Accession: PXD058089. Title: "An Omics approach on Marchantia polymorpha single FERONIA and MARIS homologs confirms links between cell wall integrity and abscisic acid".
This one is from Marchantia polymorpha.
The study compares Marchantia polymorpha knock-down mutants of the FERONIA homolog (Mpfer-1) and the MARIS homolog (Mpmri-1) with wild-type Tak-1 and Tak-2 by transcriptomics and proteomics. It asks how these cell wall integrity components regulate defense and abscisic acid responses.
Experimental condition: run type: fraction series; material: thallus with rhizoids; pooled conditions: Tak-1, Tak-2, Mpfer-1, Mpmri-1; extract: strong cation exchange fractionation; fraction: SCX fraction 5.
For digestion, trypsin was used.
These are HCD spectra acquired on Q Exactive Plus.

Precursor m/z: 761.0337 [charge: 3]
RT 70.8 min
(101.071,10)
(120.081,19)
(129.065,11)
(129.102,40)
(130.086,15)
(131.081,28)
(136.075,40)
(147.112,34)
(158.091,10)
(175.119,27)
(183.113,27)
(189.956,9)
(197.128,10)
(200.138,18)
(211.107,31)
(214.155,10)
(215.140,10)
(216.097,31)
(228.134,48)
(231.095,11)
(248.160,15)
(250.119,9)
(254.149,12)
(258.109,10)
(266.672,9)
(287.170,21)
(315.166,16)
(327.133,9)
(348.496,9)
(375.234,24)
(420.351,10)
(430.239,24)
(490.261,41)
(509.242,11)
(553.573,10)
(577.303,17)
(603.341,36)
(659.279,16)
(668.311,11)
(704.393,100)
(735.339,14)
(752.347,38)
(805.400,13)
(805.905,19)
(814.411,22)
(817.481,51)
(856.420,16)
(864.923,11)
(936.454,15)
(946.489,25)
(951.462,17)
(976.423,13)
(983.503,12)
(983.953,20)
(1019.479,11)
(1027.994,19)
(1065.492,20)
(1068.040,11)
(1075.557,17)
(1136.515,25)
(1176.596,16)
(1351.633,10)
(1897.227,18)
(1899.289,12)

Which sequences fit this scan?
1. SAGVM[Oxidation]QEKEETEELTLDSIR 0.99

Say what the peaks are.
704.393  y6
817.481  y7
228.134  internal-AGV
490.261  y4
603.341  y5
216.097  b3
131.081  a2
175.119  y1
375.234  y3
287.170  a4
983.953  y16++
1075.557  y9
315.166  b4
659.279  b12-H2O++
1176.596  y10
976.423  b9
101.071  Imm-Q
158.091  y1-NH3

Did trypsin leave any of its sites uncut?
Total missed: 1 (after K8).

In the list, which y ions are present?
y1, y3, y4, y5, y6, y7, y9, y10 and y16.

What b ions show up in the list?
b3, b4 and b9.

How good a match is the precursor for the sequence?
By calculation the m/z is 761.0337, which means an error of +0.1 ppm.